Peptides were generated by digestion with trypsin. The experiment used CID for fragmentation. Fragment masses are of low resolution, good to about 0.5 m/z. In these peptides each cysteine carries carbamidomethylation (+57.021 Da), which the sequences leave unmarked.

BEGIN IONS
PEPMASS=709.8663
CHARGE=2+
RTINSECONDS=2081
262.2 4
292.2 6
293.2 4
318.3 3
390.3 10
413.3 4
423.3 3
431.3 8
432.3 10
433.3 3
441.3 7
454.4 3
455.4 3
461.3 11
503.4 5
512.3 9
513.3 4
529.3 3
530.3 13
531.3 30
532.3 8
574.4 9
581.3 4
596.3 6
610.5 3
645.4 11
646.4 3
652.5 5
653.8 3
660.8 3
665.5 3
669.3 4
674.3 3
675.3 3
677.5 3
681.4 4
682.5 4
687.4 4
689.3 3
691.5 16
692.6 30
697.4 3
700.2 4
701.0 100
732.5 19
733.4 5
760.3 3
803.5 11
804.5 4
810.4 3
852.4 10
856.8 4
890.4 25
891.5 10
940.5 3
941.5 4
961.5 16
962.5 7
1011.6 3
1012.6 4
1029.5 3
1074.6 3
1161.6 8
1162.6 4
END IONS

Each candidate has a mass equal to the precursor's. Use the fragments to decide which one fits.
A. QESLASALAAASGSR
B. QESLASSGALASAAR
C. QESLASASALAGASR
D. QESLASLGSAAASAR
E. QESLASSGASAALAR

It's C: QESLASASALAGASR. Matched b and y ions by option: 11 for A, 9 for B, 15 for C, 8 for D and 9 for E.

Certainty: firm, 99%
Fragment matches: 262.2 y2+, 390.3 y4+, 441.3 b4-NH3+, 461.3 y5+, 512.3 b5-NH3+, 513.3 b5-NH3+ iso1, 529.3 b5+, 574.4 y6+, 645.4 y7+, 646.4 y7+ iso1, 669.3 b7-H2O+, 687.4 b7+, 701.0 precursor-H2O++, 732.5 y8+, 733.4 y8+ iso1, 803.5 y9+, 804.5 y9+ iso1, 890.4 y10+, 891.5 y10+ iso1, 940.5 b10-H2O+, 941.5 b10-NH3+, 961.5 y11+, 962.5 y11+ iso1, 1011.6 b11-H2O+, 1012.6 b11-NH3+, 1029.5 b11+, 1074.6 y12+, 1161.6 y13+, 1162.6 y13+ iso1